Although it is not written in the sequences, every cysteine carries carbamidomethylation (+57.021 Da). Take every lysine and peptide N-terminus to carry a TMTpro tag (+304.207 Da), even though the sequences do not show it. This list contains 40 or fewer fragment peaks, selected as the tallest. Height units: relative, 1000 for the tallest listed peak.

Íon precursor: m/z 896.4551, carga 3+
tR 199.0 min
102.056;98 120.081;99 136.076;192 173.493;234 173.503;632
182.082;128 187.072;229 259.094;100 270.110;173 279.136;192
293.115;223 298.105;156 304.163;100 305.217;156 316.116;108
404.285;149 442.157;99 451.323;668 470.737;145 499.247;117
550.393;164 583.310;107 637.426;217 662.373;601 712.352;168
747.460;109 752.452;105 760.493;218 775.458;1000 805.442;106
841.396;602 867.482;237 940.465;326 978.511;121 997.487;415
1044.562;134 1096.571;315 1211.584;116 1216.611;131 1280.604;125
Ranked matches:
1. VEELPGDN(deam)GVEFTQDDSVK 95%
Formula: C104[13C]14H185N23[15N]4O43 | Calculated monoisotopic mass: 2686.3471 Da | Error: -1.3 ppm | Matched intensity: 47% | Bond coverage: 10 of 18 | Protein match: F-box only protein 2 (Fbxo2, Q80UW2) | Organism: Mus musculus | Residues the ladder does not order: P5-D7, N8-G9, V10-Q14
Peak annotations: 775.458 = b4, 451.323 = y1, 662.373 = b3, 867.482 = y5, 637.426 = y3, 270.110 = int(PGD), 550.393 = y2, 305.217 = intact tag, 404.285 = b1, 1044.562 = b7, 1216.611 = b9, 978.511 = y6-NH3, 747.460 = a4, 752.452 = y4, 259.094 = int(EE), 120.081 = F immonium, 442.157 = int(PGDN(deam)G), 102.056 = E immonium

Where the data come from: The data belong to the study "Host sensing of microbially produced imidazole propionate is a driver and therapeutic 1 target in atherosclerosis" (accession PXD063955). The sample originates from Mus musculus. Digestion of the proteins employed trypsin. Instrument: Orbitrap Fusion (fragmentation by HCD).